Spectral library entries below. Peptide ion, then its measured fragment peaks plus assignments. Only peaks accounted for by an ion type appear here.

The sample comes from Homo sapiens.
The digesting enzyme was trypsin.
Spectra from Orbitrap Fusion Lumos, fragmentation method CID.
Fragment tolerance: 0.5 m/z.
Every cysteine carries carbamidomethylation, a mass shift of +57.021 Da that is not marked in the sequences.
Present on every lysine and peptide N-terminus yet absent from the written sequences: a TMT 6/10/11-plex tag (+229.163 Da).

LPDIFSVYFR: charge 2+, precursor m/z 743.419
315.26=9%(a1+)  343.28=30%(b1+)  485.31=3%(y3+)
555.33=36%(b3+)  734.46=14%(parent-H2O++)  815.60=5%(b5+)
818.52=7%(y6+)  884.56=5%(b6-H2O+)  902.53=7%(b6+)
931.53=49%(y7+)  932.54=8%(y7+ M+1)  983.63=5%(b7-H2O+)
1001.66=6%(b7+)  1143.68=100%(y9+)  1144.63=25%(y9+ M+1)
1164.69=7%(b8+)  1311.79=5%(b9+)
Est. probability: 99%